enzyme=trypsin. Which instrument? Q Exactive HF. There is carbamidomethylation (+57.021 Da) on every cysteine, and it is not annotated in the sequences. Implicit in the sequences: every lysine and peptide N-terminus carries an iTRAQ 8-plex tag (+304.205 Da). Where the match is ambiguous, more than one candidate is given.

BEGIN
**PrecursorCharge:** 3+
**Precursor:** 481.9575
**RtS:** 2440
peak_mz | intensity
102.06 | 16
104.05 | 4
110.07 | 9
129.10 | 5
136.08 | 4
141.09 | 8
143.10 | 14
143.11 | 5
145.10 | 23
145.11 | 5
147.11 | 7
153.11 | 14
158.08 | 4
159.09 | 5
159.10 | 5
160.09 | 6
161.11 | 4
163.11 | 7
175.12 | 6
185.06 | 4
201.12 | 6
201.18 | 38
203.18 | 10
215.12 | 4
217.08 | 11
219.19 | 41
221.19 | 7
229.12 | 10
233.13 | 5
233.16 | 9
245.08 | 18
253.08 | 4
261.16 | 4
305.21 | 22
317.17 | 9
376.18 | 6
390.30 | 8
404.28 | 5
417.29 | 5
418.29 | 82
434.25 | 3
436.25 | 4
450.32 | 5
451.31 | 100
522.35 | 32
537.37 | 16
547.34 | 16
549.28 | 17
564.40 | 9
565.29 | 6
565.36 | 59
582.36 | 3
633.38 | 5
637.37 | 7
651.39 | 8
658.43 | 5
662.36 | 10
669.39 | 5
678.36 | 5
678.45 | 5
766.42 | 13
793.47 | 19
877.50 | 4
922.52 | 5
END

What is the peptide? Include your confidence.
  LFIDEAK (99%)

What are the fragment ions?
102.06: E immonium; 201.12: int. ID-28; 217.08: int. DE-28; 229.12: int. ID; 233.16: int. FI-28; 245.08: int. DE; 261.16: int. FI; 305.21: whole tag; 376.18: int. FID; 390.30: a1; 418.29: b1; 451.31: y1; 522.35: y2; 537.37: a2; 565.36: b2; 633.38: y3-18; 651.39: y3; 678.45: b3; 766.42: y4; 793.47: b4; 922.52: b5